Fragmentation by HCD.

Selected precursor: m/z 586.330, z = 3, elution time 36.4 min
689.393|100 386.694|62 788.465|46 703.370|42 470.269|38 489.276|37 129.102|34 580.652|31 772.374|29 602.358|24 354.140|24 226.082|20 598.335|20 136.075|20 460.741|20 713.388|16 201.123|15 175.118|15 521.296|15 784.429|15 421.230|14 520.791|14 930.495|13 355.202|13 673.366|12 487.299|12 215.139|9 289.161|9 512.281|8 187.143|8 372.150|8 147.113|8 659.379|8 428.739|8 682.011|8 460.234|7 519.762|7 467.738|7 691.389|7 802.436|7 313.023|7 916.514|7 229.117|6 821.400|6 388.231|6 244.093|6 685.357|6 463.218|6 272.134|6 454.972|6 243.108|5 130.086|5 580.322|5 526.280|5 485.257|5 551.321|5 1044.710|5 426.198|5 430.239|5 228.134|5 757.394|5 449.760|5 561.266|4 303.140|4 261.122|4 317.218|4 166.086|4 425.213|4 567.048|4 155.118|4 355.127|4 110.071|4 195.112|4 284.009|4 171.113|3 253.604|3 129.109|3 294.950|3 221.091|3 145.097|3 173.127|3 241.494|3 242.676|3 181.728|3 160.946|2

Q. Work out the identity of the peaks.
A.
- 175.118: y1
- 289.161: y2
- 388.231: y3
- 489.276: y4
- 602.358: y5
- 689.393: y6
- 788.465: y7
- 916.514: y8
- 470.269: b4
- 421.230: b7^2
- 485.257: b8^2
- 272.134: y2-NH3
- 449.760: y8-H2O^2
- 355.202: b6-H2O^2
- 526.280: b9-NH3^2
- 580.322: p-H2O^3
- 580.652: p-NH3^3
- 354.140: internal ENQ-H2O
- 372.150: internal ENQ

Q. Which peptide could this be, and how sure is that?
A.
1. REALKENQVSLTVNR | 90%